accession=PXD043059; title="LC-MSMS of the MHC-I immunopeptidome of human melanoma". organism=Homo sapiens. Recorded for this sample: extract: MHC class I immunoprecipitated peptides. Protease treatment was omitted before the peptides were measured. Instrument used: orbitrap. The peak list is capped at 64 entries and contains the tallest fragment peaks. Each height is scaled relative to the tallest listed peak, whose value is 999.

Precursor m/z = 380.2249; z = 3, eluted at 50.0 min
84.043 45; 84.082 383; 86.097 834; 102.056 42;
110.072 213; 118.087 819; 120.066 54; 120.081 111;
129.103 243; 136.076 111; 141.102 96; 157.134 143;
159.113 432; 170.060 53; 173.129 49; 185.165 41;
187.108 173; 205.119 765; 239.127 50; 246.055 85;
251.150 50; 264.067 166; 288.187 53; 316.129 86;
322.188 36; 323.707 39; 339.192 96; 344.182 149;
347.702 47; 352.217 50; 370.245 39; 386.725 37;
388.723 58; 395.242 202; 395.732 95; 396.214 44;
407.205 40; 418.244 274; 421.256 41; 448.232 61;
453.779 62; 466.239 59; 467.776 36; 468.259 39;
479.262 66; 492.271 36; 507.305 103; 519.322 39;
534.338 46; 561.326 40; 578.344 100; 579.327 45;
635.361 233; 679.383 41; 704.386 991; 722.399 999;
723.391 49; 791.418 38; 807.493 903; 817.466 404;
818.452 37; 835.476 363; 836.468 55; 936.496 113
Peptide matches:
1. KQLHAGSLVSV, probability 99%
Modified residues: none
Elemental formula: C50H87N15O15
Mass error: +2.0 ppm
Matched intensity: 61%
Bonds covered: 8 of 10
Taxon: Homo sapiens
Measured neutral mass: 1137.653 Da
Ions assigned: 118.087 = y1, 205.119 = y2, 561.326 = y6, 370.245 = b3, 507.305 = b4, 578.344 = b5, 635.361 = b6, 722.399 = b7, 835.476 = b8, 418.244 = b8++, 467.776 = b9++, 187.108 = y2-H2O, 704.386 = b7-H2O, 817.466 = b8-H2O, 818.452 = b8-NH3, 251.150 = internal LH, 322.188 = internal LHA, 84.082 = imm(K-NH3), 86.097 = imm(L/I), 110.072 = imm(H)